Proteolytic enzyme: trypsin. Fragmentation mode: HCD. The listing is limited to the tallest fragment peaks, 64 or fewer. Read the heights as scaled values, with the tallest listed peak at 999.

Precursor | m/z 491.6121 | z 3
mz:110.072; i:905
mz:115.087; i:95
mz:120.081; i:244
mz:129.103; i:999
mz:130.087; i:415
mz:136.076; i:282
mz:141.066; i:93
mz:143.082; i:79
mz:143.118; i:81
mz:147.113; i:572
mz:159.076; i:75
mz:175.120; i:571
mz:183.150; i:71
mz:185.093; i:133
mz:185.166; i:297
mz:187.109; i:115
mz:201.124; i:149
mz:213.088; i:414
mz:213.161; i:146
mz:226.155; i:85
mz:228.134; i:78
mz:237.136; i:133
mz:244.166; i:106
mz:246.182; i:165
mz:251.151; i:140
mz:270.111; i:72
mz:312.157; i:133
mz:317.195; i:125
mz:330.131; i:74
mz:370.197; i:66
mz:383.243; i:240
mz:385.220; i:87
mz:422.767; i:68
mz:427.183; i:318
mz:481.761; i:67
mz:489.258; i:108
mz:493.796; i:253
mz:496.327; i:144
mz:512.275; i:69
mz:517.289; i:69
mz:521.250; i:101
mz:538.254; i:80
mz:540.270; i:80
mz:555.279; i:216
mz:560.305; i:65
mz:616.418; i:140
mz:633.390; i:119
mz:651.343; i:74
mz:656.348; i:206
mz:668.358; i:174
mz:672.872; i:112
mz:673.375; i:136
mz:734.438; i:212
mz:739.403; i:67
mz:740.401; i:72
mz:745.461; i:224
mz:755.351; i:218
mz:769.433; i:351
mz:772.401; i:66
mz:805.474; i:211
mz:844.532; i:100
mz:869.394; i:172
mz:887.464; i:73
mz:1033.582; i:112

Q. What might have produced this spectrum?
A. KPDVDIATHIHVK
Confidence: firm

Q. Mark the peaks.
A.
  110.072 immonium H
  129.103 y1-H2O
  130.087 y1-NH3
  147.113 y1
  226.155 b2
  246.182 y2
  312.157 int(PDV)
  317.195 y5++
  330.131 int(DVD)
  370.197 b7++
  383.243 y3
  427.183 int(PDVD)
  489.258 b9++
  496.327 y4
  517.289 y9++
  538.254 b5-NH3
  540.270 int(PDVDI)
  555.279 b5
  633.390 y5
  651.343 b6-NH3
  668.358 b6
  672.872 y12++
  673.375 y12++ 13C
  734.438 y6
  739.403 b7
  805.474 y7
  1033.582 y9